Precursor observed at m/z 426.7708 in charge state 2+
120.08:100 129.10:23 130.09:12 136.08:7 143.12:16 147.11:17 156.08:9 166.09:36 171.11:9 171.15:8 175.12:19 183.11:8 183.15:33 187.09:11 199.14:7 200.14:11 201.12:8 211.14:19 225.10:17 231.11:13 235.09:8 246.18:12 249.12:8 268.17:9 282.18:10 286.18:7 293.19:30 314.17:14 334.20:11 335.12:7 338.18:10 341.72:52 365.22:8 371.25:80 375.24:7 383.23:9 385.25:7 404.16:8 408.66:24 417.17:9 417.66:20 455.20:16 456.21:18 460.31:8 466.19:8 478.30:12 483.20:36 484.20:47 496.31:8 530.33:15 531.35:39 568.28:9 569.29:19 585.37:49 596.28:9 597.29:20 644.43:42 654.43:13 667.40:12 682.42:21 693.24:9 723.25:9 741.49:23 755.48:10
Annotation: [(175.12, "y1 +R"), (375.24, "y3 +SL"), (585.37, "y5 +PL"), (293.19, "y5^2"), (682.42, "y6 +P"), (341.72, "y6^2"), (171.11, "b2 +GI"), (268.17, "b3 +P"), (365.22, "b4 +P"), (478.30, "b5 +L"), (143.12, "a2")]
Best candidate: GIPPLSLR
Conf.: good
PTMs: none
Explained intensity: 20%
Backbone bonds with an ion: 5 of 7
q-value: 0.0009
Taxon: Homo sapiens
Order not fixed by the main ion series: G1-I2, S6-L7

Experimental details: Organism: Homo sapiens. Proteins were cut into peptides with trypsin. Fragmentation was carried out by HCD, with Q Exactive HF as the instrument.